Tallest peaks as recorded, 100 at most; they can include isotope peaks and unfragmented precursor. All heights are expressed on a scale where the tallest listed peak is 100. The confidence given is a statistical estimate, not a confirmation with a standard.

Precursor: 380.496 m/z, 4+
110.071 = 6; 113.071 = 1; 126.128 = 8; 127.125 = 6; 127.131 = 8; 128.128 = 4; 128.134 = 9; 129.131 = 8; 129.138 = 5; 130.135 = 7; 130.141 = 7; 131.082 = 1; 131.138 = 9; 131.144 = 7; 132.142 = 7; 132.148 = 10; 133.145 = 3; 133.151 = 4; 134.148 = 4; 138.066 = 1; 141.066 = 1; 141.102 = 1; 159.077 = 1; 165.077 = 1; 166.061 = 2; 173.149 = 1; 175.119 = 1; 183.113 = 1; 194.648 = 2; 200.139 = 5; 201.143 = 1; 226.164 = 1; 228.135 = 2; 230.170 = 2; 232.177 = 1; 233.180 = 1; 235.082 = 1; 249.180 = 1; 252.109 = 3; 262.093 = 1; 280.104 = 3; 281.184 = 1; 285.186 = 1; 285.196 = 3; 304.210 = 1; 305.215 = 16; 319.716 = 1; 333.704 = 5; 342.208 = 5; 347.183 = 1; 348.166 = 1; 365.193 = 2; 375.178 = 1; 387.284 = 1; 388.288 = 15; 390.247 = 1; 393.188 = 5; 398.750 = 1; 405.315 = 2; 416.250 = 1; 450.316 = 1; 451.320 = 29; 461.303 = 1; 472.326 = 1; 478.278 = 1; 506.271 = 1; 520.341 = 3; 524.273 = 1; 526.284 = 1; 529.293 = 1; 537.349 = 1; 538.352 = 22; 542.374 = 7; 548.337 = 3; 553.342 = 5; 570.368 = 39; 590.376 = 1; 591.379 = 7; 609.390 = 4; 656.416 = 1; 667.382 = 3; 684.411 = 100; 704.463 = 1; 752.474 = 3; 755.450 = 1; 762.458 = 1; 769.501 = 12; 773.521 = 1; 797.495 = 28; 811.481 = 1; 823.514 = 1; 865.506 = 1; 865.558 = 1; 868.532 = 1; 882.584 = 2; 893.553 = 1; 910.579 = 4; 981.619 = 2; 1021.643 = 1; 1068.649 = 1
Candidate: K[TMTpro]HNLLASK[TMTpro]
Assignment confidence: probable
Calculated mass: 1517.9539 Da | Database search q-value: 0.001 | Source protein: Spectrin beta chain (Sptbn1, A6JQC5) | Residues: 1478-1485 | Neutral mass: 1517.955 Da | Stretches of unproven order: K1-H2
Fragment annotation: 684.411 is b3, 570.368 is b2, 451.320 is y1, 797.495 is b4, 538.352 is y2, 305.215 is cleaved tag, 769.501 is a4, 132.148 is reporter ion, 128.134 is reporter ion, 131.138 is reporter ion, 129.131 is reporter ion, 126.128 is reporter ion, 127.131 is reporter ion, 132.142 is reporter ion, 542.374 is a2, 130.135 is reporter ion, 131.144 is reporter ion, 591.379 is y3-H2O, 130.141 is reporter ion, 127.125 is reporter ion, 110.071 is Imm-H, 333.704 is b3-H2O++, 129.138 is reporter ion, 553.342 is b2-NH3, 200.139 is int(NL-CO), 134.148 is reporter ion, 128.128 is reporter ion, 910.579 is b5, 609.390 is y3, 133.151 is reporter ion, 520.341 is y2-H2O, 667.382 is b3-NH3, 252.109 is int(HN), 133.145 is reporter ion, 365.193 is int(HNL), 228.135 is int(NL), 405.315 is a1, 981.619 is b6, 882.584 is a5, 226.164 is y1++, 704.463 is y4-H2O, 131.082 is int(AS-CO), 656.416 is a3, 1068.649 is b7, 159.077 is int(AS), 893.553 is b5-NH3, 390.247 is b4-H2O++, 478.278 is int(HNLL), 201.143 is int(NL-CO) M+1, 141.066 is int(AS-H2O)

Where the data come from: Sample source (organism): Rattus norvegicus. Sample details: material: hippocampus; time: young adult (8 weeks old at start); tmt mix: ethanol gavage and water gavage rats; fraction: 12. The digest was prepared with trypsin. Source instrument: Q Exactive HF.